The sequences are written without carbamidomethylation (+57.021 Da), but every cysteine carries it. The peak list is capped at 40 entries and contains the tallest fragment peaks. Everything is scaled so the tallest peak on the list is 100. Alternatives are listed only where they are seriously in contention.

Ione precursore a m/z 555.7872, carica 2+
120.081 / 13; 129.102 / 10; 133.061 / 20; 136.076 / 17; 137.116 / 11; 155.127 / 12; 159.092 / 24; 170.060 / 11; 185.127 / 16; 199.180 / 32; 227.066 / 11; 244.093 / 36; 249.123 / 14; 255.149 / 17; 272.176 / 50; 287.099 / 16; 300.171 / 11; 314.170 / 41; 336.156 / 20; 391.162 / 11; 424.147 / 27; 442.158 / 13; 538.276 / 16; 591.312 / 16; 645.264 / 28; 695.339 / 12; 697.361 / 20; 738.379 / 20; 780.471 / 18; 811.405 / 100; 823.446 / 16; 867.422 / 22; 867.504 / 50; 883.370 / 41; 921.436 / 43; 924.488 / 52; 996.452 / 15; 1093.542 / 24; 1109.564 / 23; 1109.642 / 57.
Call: WLNENAVEK[+8.0142] (99%)
Modified residues: a heavy SILAC label on K9; Chemical formula: C43[13C]6H75N11[15N]2O16; Calculated monoisotopic mass: 1109.5597 Da; Intensity explained: 28%; Protein match: Adenosylhomocysteinase (AHCY, P23526); Protein positions: 310-318; Species: Homo sapiens; Residues whose order the peaks leave open: E4-E8
Marked peaks:
120.081 / 13 <?>; 129.102 / 10 <?>; 133.061 / 20 <?>; 136.076 / 17 <?>; 137.116 / 11 <y1-H2O>; 155.127 / 12 <y1>; 159.092 / 24 <Imm-W>; 170.060 / 11 <?>; 185.127 / 16 <?>; 199.180 / 32 <?>; 227.066 / 11 <?>; 244.093 / 36 <?>; 249.123 / 14 <?>; 255.149 / 17 <?>; 272.176 / 50 <a2>; 287.099 / 16 <?>; 300.171 / 11 <b2>; 314.170 / 41 <?>; 336.156 / 20 <?>; 391.162 / 11 <?>; 424.147 / 27 <?>; 442.158 / 13 <?>; 538.276 / 16 <?>; 591.312 / 16 <?>; 645.264 / 28 <?>; 695.339 / 12 <?>; 697.361 / 20 <y6>; 738.379 / 20 <?>; 780.471 / 18 <?>; 811.405 / 100 <y7>; 823.446 / 16 <?>; 867.422 / 22 <?>; 867.504 / 50 <?>; 883.370 / 41 <?>; 921.436 / 43 <?>; 924.488 / 52 <y8>; 996.452 / 15 <?>; 1093.542 / 24 <?>; 1109.564 / 23 <?>; 1109.642 / 57 <?>.

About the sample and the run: The sample comes from Homo sapiens. Recorded for this sample: strain: Jurkat T cells with heavy-labelled Raji B cells; material: PD-1-OST affinity-purified complexes from cell lysate; extract: Strep-Tactin affinity purification. Digest: trypsin. The mass spectrometer was Orbitrap Fusion Lumos. Fragments with a clear isotope pattern were recalculated as singly charged ions.